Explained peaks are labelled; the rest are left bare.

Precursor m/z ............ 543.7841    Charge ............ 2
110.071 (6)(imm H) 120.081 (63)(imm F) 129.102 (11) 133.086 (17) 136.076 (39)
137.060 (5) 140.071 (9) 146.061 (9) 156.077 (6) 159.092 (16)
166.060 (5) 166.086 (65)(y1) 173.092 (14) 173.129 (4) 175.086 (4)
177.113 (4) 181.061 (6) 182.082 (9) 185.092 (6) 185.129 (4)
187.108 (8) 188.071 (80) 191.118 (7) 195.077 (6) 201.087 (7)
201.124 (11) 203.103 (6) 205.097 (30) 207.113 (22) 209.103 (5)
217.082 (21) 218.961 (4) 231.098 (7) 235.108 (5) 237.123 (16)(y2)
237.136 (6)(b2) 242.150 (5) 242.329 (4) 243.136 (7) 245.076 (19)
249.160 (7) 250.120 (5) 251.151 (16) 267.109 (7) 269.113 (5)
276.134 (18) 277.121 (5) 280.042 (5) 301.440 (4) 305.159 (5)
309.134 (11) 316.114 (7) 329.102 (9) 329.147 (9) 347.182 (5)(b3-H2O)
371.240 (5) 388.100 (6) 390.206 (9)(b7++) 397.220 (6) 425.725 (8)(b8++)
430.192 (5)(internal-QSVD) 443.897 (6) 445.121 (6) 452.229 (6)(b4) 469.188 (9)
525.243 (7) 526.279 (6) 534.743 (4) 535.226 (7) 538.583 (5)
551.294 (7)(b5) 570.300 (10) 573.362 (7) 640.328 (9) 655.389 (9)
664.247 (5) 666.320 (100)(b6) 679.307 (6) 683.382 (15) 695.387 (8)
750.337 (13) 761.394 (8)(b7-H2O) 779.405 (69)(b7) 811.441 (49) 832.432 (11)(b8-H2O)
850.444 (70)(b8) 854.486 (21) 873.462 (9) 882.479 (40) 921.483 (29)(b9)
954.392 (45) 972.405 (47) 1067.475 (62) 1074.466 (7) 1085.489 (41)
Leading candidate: HVQSVDIAAF
Reliability: secure
Molecular formula: C49H75N13O15; Calculated monoisotopic mass: 1085.5506 Da; Matched intensity: 33%; Bond coverage: 7 of 9; Protein match: Elongation factor 1-delta (EEF1D, P29692); Taxon: Homo sapiens; Neutral mass: 1085.554 Da

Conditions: In terms of species, the sample is from Homo sapiens. The sample: material: primary tumor tissue (large intestine); clinical group: colorectal adenocarcinoma; extract: HLA class I peptides (W6/32 immunoprecipitation). The peptides were measured without protease digestion. Measurements were performed with Orbitrap Ascend as the instrument.